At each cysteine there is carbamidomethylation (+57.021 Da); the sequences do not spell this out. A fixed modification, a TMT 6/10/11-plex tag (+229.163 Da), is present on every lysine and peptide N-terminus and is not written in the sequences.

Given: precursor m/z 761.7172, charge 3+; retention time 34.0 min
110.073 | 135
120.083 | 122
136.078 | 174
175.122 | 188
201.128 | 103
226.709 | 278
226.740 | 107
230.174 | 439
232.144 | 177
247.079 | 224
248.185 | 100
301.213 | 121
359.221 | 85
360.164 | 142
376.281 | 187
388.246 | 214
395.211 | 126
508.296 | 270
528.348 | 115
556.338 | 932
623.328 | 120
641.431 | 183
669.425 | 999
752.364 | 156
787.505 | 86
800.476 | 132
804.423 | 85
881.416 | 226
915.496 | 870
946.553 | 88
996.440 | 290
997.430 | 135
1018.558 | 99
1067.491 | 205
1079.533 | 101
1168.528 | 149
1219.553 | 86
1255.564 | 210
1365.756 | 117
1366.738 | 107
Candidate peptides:
1. ASPALMDLSTADEEDLYGR 99%
Modified residues: only the fixed ones
Monoisotopic mass: 2282.0939 Da
Mass error: +15.7 ppm
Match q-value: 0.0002
Stretches of unproven order: P3-A4, M6-D7
Interpreted peaks:
- imm(Y), 136.078
- y1, 175.122
- int(LS), 201.128
- cleaved tag, 230.174
- y2, 232.144
- int(MD), 247.079
- b1, 301.213
- int(LMD), 360.164
- b2, 388.246
- y3, 395.211
- y4, 508.296
- a4, 528.348
- b4, 556.338
- y5, 623.328
- a5, 641.431
- b5, 669.425
- y6, 752.364
- y7, 881.416
- b7, 915.496
- y8, 996.440
- y8 isotope, 997.430
- y9, 1067.491
- y10, 1168.528
- y11, 1255.564

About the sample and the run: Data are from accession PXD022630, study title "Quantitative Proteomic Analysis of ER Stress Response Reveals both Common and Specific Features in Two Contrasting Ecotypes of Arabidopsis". The sample was taken from Arabidopsis thaliana. Enzyme used for proteolysis: trypsin. Mass spectrometer Q Exactive, fragmentation HCD.